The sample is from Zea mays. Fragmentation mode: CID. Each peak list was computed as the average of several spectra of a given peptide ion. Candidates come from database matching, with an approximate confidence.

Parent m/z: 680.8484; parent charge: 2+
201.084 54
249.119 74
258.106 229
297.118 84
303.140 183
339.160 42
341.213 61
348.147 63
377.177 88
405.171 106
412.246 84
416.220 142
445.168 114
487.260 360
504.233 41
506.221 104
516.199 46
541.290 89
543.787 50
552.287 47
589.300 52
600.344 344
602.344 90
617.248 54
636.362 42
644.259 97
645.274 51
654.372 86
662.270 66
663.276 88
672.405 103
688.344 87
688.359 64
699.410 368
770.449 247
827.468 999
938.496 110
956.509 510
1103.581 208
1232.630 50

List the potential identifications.
1) GAEFEGAVIALFH (prob. 99%)

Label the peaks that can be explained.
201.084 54 int AE
249.119 74 n/a
258.106 229 b3
297.118 84 n/a
303.140 183 y2
339.160 42 n/a
341.213 61 int GAVI
348.147 63 int AEF
377.177 88 a4
405.171 106 b4
412.246 84 n/a
416.220 142 y3
445.168 114 n/a
487.260 360 y4
504.233 41 n/a
506.221 104 n/a
516.199 46 b5-H2O
541.290 89 n/a
543.787 50 n/a
552.287 47 y10 2+
589.300 52 n/a
600.344 344 y5
602.344 90 n/a
617.248 54 n/a
636.362 42 n/a
644.259 97 b7-H2O
645.274 51 n/a
654.372 86 n/a
662.270 66 b7
663.276 88 n/a
672.405 103 n/a
688.344 87 n/a
688.359 64 n/a
699.410 368 y6
770.449 247 y7
827.468 999 y8
938.496 110 y9-H2O
956.509 510 y9
1103.581 208 y10
1232.630 50 y11

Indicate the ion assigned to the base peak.
m/z 827.468 is identified as y8, representing the last 8 residues (GAVIALFH), charge 1+.

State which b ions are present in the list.
b3, b4 and b7.